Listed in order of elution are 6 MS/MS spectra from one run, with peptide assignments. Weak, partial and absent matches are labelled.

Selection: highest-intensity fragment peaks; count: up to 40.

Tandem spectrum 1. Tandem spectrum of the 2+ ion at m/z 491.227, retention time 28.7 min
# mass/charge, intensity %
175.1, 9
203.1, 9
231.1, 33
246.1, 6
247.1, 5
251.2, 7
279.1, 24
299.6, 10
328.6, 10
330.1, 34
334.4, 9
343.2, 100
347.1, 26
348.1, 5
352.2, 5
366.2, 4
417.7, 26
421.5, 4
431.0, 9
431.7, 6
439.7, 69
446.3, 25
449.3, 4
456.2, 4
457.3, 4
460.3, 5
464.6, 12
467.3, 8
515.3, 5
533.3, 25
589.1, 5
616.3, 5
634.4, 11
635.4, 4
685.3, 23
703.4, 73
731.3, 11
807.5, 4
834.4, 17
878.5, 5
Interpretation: FMST[-18.0106]SVGDR
ID confidence: weak
Other candidates: FMS[-18.0106]TSVGDR, weak; FMSTS[-18.0106]VGDR, very weak
The peaks do not settle the modification site.
Peak labels (top candidate): {"175.1": "y1", "347.1": "y3", "446.3": "y4", "533.3": "y5", "616.3": "y6", "703.4": "y7", "352.2": "y7²⁺", "834.4": "y8", "417.7": "y8²⁺", "279.1": "b2", "366.2": "b3", "449.3": "b4", "807.5": "b8", "330.1": "y3-NH3", "515.3": "y5-H2O", "685.3": "y7-H2O", "343.2": "y7-H2O²⁺", "251.2": "a2"}

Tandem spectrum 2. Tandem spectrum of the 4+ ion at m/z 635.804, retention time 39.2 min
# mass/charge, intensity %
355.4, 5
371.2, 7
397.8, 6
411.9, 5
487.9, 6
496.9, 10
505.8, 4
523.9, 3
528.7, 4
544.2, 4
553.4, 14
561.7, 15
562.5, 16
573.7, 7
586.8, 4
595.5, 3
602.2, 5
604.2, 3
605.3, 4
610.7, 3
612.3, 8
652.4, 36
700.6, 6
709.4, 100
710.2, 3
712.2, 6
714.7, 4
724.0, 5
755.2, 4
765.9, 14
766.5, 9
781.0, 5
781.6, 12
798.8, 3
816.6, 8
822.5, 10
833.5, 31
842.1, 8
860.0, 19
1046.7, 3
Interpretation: KLEPSGPISTINPC[+57.0215]PPC[+47.9847]KEC[+57.0215]HK
ID confidence: moderate
Peak labels: {"523.9": "y8²⁺", "652.4": "y10²⁺", "765.9": "y12²⁺", "816.6": "y13²⁺", "860.0": "y14²⁺", "371.2": "b3", "612.3": "b6", "355.4": "b7²⁺", "822.5": "b8", "411.9": "b8²⁺", "505.8": "b10²⁺", "562.5": "b11²⁺", "496.9": "b10-H2O²⁺", "553.4": "b11-H2O²⁺", "709.4": "y11²⁺ or b7"}

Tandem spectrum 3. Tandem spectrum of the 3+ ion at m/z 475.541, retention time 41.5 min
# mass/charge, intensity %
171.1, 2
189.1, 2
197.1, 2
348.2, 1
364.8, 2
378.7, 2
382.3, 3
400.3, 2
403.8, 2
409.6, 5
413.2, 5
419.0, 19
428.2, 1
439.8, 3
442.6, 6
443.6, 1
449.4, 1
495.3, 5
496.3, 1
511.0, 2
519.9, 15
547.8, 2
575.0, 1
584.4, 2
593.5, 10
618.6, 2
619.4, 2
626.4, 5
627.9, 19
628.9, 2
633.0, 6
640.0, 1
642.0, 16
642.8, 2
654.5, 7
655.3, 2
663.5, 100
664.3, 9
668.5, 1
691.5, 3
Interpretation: VAS[-18.0106]FC[+57.0215]DHMFNSK
ID confidence: moderate
Other candidates: VASFC[+57.0215]D[-18.0106]HMFNSK, very weak
The peaks do not settle the modification site.
Peak labels (top candidate): {"495.3": "y4", "626.4": "y5", "382.3": "y6²⁺", "439.8": "y7²⁺", "519.9": "y8²⁺", "593.5": "y9²⁺", "627.9": "y10²⁺", "419.0": "y10³⁺", "663.5": "y11²⁺", "442.6": "y11³⁺", "496.3": "y4 isotope"}

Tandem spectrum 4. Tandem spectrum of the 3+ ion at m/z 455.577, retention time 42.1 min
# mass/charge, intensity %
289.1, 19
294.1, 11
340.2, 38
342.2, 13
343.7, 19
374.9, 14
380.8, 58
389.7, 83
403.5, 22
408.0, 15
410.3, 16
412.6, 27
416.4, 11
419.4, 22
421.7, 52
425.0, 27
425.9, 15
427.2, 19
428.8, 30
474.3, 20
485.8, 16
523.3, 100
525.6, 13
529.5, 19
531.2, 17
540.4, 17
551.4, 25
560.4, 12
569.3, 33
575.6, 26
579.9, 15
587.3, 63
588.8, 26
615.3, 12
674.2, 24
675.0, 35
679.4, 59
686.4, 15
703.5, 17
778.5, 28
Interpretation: TSTSPIVK[+27.9949]SFNR
ID confidence: strong
Residues whose order the peaks leave open: T1-S2, T3-P5, S9-F10, N11-R12
Peak labels: {"289.1": "y2", "523.3": "y4", "679.4": "y5", "340.2": "y5²⁺", "778.5": "y6", "389.7": "y6²⁺", "588.8": "y10²⁺", "474.3": "b5", "587.3": "b6", "294.1": "b6²⁺", "686.4": "b7", "343.7": "b7²⁺", "421.7": "b8²⁺", "569.3": "b6-H2O"}

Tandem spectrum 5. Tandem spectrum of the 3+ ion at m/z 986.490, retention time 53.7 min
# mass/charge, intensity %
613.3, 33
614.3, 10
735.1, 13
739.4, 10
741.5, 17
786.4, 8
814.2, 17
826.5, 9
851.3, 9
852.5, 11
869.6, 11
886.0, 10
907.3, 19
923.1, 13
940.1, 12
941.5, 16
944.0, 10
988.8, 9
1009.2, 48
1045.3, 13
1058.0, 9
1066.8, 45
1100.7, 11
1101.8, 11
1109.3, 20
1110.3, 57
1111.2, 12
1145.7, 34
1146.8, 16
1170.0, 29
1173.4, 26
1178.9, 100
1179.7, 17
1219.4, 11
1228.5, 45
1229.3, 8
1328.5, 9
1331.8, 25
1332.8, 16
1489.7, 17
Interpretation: SSQSLVHSN[+0.9840]GNTYLHWYLQKPGQSPK
ID confidence: strong
Residues whose order the peaks leave open: S1-Q3, S4-L5, G10-L14, P21-K26
Peak labels: {"613.3": "y6", "741.5": "y7", "869.6": "y8", "1145.7": "y10", "1331.8": "y11", "1009.2": "y17²⁺", "1066.8": "y18²⁺", "1110.3": "y19²⁺", "1178.9": "y20²⁺", "786.4": "y20³⁺", "1228.5": "y21²⁺", "1328.5": "y23²⁺", "886.0": "y23³⁺", "739.4": "b7", "826.5": "b8", "941.5": "b9", "1489.7": "b14", "814.2": "b15²⁺", "907.3": "b16²⁺", "988.8": "b17²⁺", "1045.3": "b18²⁺", "1109.3": "b19²⁺", "1173.4": "b20²⁺", "852.5": "y8-NH3", "614.3": "y6 isotope", "1146.8": "y10 isotope", "1332.8": "y11 isotope"}

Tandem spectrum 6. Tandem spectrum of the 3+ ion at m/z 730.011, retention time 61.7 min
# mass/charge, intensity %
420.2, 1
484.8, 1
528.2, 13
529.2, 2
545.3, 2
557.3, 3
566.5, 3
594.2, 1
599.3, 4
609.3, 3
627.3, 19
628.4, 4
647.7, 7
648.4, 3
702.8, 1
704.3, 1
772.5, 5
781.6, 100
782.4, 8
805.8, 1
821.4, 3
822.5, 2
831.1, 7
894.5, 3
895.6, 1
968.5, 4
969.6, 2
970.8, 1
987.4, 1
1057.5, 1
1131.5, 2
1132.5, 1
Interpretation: FTC[+47.9847]KVPGLYYFTYHASSR
ID confidence: strong
Residues whose order the peaks leave open: F1-K4, P6-L8, T12-Y13, H14-R18
Peak labels: {"557.3": "y5", "821.4": "y7", "968.5": "y8", "1131.5": "y9", "566.5": "y9²⁺", "647.7": "y10²⁺", "781.6": "y13²⁺", "831.1": "y14²⁺", "528.2": "b4", "627.3": "b5", "894.5": "b8", "1057.5": "b9", "772.5": "y13-H2O²⁺", "609.3": "b5-H2O", "599.3": "a5", "529.2": "b4 isotope", "628.4": "b5 isotope", "822.5": "y7 isotope", "895.6": "b8 isotope", "969.6": "y8 isotope", "1132.5": "y9 isotope"}

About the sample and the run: Organisms in this study: Mus musculus and Rattus norvegicus. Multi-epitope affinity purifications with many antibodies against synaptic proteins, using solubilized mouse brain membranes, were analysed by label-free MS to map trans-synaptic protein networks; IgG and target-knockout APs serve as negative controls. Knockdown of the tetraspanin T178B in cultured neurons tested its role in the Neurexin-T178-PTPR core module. Sample conditions: material: brain membrane fraction; genotype: HA-CBLN1 knock-in; treatment: affinity purification with anti-HA-CBLN1; method: Orbitrap Elite, CID top10. The enzyme used for digestion was trypsin. Fragment m/z values are accurate only to about 0.5.